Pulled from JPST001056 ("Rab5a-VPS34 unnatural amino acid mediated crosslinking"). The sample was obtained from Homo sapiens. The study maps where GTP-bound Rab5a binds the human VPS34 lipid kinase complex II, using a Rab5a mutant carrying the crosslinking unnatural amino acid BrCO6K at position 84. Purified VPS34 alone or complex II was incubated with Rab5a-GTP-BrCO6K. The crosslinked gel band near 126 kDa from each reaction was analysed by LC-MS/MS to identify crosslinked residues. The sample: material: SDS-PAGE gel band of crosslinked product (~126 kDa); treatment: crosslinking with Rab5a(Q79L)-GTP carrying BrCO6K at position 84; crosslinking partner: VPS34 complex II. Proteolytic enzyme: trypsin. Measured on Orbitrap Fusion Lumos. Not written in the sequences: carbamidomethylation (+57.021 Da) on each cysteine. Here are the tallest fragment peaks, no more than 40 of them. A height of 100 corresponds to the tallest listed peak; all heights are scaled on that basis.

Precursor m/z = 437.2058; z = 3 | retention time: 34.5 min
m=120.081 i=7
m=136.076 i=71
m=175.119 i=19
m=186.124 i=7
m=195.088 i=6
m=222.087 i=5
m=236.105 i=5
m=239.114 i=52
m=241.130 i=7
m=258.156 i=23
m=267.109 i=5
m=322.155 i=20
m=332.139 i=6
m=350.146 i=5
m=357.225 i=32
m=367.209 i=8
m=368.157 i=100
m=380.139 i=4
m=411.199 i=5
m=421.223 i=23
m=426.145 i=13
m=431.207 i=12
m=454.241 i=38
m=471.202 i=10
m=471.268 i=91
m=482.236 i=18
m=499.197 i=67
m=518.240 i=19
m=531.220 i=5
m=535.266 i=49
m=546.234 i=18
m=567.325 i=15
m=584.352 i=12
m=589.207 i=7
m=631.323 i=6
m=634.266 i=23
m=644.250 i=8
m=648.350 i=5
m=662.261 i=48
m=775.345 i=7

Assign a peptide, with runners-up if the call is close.
THEMYLNVM(ox)R
Conf.: 99%
Could also be: nothing close

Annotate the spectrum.
ion	m/z
b3	368.157
y4-CH4SO	471.268
imm(Y)	136.076
b4	499.197
b2	239.114
y4	535.266
b5	662.261
y3-CH4SO	357.225
y3	421.223
y2-CH4SO	258.156
a5	634.266
y2	322.155
y4-NH3	518.240
y1	175.119
precursor-H2O 3+	431.207
y5-CH4SO	584.352
a4	471.202
b5-H2O	644.250
b6	775.345
y5-NH3	631.323
y5	648.350
b3-H2O	350.146
internal HE	267.109

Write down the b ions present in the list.
b2, b3, b4, b5 and b6.

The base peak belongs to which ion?
m/z 368.157 is labelled b3, which refers to the first 3 residues (THE), charge 1+.